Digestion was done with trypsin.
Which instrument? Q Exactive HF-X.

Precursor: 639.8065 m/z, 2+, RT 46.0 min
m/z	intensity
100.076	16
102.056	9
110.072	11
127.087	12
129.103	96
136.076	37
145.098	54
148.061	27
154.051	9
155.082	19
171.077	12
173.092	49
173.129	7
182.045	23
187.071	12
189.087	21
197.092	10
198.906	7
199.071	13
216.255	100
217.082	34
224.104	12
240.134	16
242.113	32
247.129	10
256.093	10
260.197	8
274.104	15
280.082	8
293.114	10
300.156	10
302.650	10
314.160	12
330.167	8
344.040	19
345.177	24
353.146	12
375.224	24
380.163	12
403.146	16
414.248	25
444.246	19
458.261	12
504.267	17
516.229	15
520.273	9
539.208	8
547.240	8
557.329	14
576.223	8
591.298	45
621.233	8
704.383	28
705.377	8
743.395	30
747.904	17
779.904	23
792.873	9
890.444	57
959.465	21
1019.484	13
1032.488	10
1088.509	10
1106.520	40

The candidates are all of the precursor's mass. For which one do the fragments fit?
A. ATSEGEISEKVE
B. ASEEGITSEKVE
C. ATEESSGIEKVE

The answer is A, ATSEGEISEKVE. Matched fragment ions of the b and y series: 11 for A, 6 for B and 7 for C.

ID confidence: near certain, 99%
Explained peaks: 102.056 = E immonium; 145.098 = a2; 148.061 = y1; 155.082 = b2-H2O; 173.092 = b2; 242.113 = b3-H2O; 247.129 = y2; 256.093 = int(SEG-H2O); 274.104 = int(SEG); 300.156 = int(GEI); 330.167 = int(EIS); 345.177 = int(SEK); 375.224 = y3; 403.146 = int(SEGE); 444.246 = int(SEKV); 458.261 = int(ISEK); 504.267 = y4; 591.298 = y5; 704.383 = y6; 890.444 = y8; 1019.484 = y9; 1032.488 = b10; 1088.509 = y10-H2O; 1106.520 = y10